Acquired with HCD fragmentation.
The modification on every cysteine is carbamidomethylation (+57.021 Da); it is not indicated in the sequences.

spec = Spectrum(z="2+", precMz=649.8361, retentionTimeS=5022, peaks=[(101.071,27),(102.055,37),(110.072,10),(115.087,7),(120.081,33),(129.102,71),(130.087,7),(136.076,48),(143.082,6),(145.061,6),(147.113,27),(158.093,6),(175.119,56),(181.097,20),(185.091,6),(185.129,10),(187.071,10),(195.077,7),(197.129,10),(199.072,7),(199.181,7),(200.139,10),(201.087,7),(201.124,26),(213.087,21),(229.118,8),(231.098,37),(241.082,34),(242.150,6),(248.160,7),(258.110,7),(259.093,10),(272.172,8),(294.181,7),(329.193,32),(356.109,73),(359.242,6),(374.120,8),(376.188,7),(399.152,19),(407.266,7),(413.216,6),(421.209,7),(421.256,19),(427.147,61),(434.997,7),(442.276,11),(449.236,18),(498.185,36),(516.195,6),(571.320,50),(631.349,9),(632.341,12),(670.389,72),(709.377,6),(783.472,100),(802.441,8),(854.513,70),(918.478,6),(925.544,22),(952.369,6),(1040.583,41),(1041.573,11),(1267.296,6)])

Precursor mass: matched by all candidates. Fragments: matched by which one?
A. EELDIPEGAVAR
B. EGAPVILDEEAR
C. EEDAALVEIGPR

C: EEDAALVEIGPR. Tally of matched b and y ions: 3 for A, 4 for B and 13 for C.

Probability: 0.99
Fragment assignments:
102.055,a1
115.087,int AA-28
143.082,int AA
158.093,y1-17
175.119,y1
185.129,int AL
187.071,int DA
201.124,int VE-28
229.118,int VE
231.098,a2
241.082,b2-18
258.110,int DAA
259.093,b2
272.172,y2
329.193,y3
356.109,b3-18
374.120,b3
427.147,b4-18
442.276,y4
498.185,b5-18
516.195,b5
571.320,y5
670.389,y6
783.472,y7
854.513,y8
925.544,y9
1040.583,y10